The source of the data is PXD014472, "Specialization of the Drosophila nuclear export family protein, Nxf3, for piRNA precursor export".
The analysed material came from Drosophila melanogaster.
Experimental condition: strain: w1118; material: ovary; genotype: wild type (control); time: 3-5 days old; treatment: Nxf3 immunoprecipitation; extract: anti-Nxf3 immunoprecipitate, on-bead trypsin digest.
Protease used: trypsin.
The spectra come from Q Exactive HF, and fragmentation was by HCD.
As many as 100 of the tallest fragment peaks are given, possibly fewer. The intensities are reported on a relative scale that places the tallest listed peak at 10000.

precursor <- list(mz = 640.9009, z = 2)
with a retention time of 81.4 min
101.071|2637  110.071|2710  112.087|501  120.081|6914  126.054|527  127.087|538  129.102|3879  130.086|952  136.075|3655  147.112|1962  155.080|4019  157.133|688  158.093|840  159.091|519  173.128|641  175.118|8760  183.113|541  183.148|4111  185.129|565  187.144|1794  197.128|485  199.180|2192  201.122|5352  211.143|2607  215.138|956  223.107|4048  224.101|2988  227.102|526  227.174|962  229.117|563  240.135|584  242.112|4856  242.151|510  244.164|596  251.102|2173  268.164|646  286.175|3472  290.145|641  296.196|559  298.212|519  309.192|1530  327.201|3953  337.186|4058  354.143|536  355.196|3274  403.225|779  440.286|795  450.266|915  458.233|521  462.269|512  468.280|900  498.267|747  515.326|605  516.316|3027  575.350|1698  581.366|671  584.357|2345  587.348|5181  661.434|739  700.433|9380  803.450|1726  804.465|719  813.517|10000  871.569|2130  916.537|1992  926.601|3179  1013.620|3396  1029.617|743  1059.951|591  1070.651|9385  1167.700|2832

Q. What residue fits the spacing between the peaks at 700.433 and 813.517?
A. Gap of 113.084 observed, consistent with residue mass 113.084 for leucine or isoleucine (L/I).

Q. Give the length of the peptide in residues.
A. 12 residues long.

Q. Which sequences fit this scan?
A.
* LPGSILLALLDR (prob. 0.99)

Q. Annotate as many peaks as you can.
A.
imm(R-NH3)	112.087
internal-PG-CO	127.087
internal-PG	155.080
internal-LA-CO	157.133
y1-NH3	158.093
internal-SI-CO	173.128
y1	175.118
internal-SI-H2O	183.113
a2	183.148
internal-LA	185.129
internal-IL-CO	199.180
internal-SI	201.122
b2	211.143
internal-PGS-H2O	224.101
internal-IL	227.174
internal-LD	229.117
internal-PGS	242.112
b3	268.164
y2	290.145
internal-LLA	298.212
a4	327.201
b4-H2O	337.186
b4	355.196
y3	403.225
a5	440.286
b5-H2O	450.266
b5	468.280
y4	516.316
y11-H2O^2	575.350
b6	581.366
y11^2	584.357
y5	587.348
y6	700.433
y7	813.517
y8	926.601
y9	1013.620
y10	1070.651
y11	1167.700

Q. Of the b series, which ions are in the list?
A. b2, b3, b4, b5 and b6.

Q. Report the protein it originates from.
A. LP13185p (CG15197, Q9VZ05), residues 299 to 310.

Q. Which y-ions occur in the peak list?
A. y1, y2, y3, y4, y5, y6, y7, y8, y9, y10 and y11.